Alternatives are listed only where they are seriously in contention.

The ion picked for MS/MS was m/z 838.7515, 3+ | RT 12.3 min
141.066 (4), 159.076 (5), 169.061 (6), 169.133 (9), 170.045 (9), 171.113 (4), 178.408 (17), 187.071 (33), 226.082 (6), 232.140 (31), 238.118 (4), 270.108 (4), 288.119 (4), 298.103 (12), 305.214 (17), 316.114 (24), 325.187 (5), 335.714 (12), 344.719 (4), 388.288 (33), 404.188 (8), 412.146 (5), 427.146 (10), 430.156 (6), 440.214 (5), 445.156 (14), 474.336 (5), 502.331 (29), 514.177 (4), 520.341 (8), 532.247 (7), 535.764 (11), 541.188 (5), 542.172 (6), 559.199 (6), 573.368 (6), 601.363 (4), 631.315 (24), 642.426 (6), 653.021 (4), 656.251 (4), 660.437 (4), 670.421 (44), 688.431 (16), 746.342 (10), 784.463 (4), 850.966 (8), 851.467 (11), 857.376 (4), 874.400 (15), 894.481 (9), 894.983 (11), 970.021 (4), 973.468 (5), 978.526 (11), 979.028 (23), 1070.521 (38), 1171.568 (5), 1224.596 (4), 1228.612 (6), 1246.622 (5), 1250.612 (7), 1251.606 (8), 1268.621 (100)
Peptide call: (+42.01)-SGEENPASK(+304.21)PTPVQDVQGDGR, probability 0.99
Modifications: acetylation on the N-terminus and a TMTpro tag on K9; Theoretical neutral mass: 2513.2319 Da; Backbone bonds with an ion: 17 of 20; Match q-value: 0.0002; Protein match: Platelet-activating factor acetylhydrolase IB subunit alpha1 (PAFAH1B3, Q15102); Precursor neutral mass: 2513.233 Da
Annotation:
- 159.076: a2+
- 169.061: b2-H2O+
- 187.071: b2+
- 232.140: y2+
- 288.119: a3+
- 298.103: b3-H2O+
- 305.214: whole tag
- 316.114: b3+
- 325.187: internal-PVQ
- 404.188: y4+
- 427.146: b4-H2O+
- 430.156: internal-GEEN
- 440.214: internal-PVQD
- 445.156: b4+
- 502.331: internal-SK(+304.21)-H2O
- 520.341: internal-SK(+304.21)
- 532.247: y5+
- 535.764: y10++
- 541.188: b5-H2O+
- 542.172: b5-NH3+
- 559.199: b5+
- 631.315: y6+
- 656.251: b6+
- 688.431: internal-PASK(+304.21)
- 746.342: y7+
- 850.966: y13++
- 851.467: y13++ isotope
- 857.376: y8-NH3+
- 874.400: y8+
- 894.481: y14++
- 894.983: y14++ isotope
- 970.021: y16-NH3++
- 973.468: y9+
- 978.526: y16++
- 979.028: y16++ isotope
- 1070.521: y10+
- 1171.568: y11+
- 1228.612: b9-H2O+
- 1246.622: b9+
- 1250.612: y12-H2O+
- 1251.606: y12-H2O+ isotope
- 1268.621: y12+

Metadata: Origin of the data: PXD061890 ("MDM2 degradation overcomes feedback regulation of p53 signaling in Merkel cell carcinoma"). Origin (species): Homo sapiens. Protein cleavage by trypsin. Instrument: Orbitrap Fusion Lumos, HCD.